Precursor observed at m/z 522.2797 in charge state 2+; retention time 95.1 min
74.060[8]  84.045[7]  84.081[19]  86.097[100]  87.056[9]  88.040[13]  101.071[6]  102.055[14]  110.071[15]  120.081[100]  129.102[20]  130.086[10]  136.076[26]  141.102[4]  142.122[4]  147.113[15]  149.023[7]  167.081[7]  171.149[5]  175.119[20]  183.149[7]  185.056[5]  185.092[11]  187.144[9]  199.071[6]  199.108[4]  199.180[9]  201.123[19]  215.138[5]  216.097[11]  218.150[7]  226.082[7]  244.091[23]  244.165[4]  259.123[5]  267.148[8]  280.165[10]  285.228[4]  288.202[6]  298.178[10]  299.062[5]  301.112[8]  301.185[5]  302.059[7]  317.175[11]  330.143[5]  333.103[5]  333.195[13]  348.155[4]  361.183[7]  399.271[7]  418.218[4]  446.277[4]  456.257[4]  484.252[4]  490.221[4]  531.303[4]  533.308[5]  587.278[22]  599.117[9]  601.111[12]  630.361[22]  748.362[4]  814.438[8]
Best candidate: NEGIPSLWK
ID confidence: 99%
Modifications: none
Precursor error: +0.1 ppm
Share of listed intensity explained: 41%
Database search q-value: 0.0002
Protein: Mitochondrial 2-oxoglutarate/malate carrier protein (G4V6B1)
Organism: Schistosoma mansoni
Precursor neutral mass: 1042.545 Da
Stretches of unproven order: N1-E2
Marked peaks: 84.045 immonium E-H2O; 84.081 immonium K-NH3; 86.097 immonium L/I; 87.056 a(1); 102.055 immonium E; 129.102 y(1)-H2O; 130.086 y(1)-NH3; 147.113 y(1); 216.097 a(2); 226.082 b(2)-H2O; 244.091 b(2); 280.165 internal IPS-H2O; 298.178 internal IPS; 301.112 b(3); 333.195 y(2); 446.277 y(3); 456.257 y(8)-H2O(2+); 484.252 internal PSLW; 533.308 y(4); 630.361 y(5)

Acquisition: The sample material stems from Schistosoma mansoni. Experimental condition: material: male posterior third (back end); time: adult, 45 days after mouse infection; sex: male. The digestion used trypsin.